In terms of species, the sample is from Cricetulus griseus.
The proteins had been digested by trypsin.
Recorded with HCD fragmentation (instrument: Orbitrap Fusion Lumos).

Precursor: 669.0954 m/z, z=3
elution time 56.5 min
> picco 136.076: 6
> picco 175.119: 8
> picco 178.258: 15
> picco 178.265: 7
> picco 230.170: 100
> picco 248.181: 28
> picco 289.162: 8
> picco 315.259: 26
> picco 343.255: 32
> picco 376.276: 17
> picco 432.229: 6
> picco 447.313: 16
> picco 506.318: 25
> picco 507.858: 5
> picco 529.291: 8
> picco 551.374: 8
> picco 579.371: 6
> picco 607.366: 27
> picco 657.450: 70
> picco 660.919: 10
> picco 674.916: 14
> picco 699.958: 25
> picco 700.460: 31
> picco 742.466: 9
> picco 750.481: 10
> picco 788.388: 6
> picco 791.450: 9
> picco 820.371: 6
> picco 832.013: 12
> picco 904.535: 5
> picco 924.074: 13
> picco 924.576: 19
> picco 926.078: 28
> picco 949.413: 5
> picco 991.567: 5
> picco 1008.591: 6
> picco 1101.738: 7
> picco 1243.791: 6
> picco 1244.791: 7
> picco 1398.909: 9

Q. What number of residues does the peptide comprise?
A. A total of 12 residues.

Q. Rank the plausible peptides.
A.
1. (tmt)-IYTPSISK(tmt)PLAK(tmt) - 99%

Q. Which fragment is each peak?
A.
tag ion	230.170
y4	657.450
b1	343.255
y9^2+ iso1	700.460
b3	607.366
a1	315.259
y9^2+	699.958
b2	506.318
y1	376.276
y2	447.313
b8^2+	674.916
y11^2+	832.013
y10^2+	750.481
internal-PSISK(tmt)	742.466
y9	1398.909
b5	791.450
y6^2+	551.374
y6	1101.738
a3	579.371
immonium Y	136.076
y5^2+	507.858
b6	904.535
b7	991.567

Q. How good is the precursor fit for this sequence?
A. Calculated m/z 669.0937 implies an error of +2.6 ppm.

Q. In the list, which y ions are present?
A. y1, y2, y4, y5, y6, y9, y10 and y11.

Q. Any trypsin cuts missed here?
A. None present.

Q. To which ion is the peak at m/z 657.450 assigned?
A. m/z 657.450 = y4; the last 4 residues (PLAK), charge 1+.